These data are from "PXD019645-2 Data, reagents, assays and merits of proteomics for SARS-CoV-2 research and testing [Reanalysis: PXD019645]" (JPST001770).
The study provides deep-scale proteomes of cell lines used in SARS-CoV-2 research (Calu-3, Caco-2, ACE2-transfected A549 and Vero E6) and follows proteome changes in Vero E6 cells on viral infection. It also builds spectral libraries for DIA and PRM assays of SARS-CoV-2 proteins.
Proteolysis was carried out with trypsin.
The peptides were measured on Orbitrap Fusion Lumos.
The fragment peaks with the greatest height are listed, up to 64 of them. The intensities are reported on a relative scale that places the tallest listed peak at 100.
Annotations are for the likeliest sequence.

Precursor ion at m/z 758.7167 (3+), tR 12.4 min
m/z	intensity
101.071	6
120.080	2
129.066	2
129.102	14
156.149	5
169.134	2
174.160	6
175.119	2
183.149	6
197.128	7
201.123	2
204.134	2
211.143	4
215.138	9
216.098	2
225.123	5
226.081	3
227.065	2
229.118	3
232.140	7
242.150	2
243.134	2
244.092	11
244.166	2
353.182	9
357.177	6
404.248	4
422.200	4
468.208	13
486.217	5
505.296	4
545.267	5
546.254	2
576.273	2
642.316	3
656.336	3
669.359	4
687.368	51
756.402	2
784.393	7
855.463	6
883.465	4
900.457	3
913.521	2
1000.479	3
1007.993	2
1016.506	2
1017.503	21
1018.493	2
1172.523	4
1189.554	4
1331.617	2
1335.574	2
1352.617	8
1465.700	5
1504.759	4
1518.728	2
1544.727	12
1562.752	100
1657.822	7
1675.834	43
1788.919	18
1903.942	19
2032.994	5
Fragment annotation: 1562.752 [y14], 1675.834 [y15], 1017.503 [y9], 1903.942 [y17], 1788.919 [y16], 468.208 [b4-H2O], 244.092 [internal QD], 353.182 [b3-H2O], 215.138 [a2], 1352.617 [y12], 232.140 [y2], 1657.822 [y15-H2O], 357.177 [internal LQD], 101.071 [imm(Q)], 183.149 [internal LP-CO], 545.267 [y5], 1465.700 [y13], 225.123 [b2-H2O], 486.217 [b4], 211.143 [internal LP], 1189.554 [y11], 1172.523 [y11-NH3], 229.118 [internal DI], 1000.479 [y9-NH3], 1016.506 [y18++], 1007.993 [y18-NH3++], 175.119 [y1], 216.098 [y4-NH3++], 546.254 [internal PLYGD], 243.134 [b2], 242.150 [internal LQ], 201.123 [internal DI-CO]
Possible identities: {"ELQDILPLYGDTSQRPSEGR": "99%"}
Modifications: none
Calculated mass: 2273.1288 Da
Mass error: -0.2 ppm
Explained intensity: 66%
Precursor neutral mass: 2273.128 Da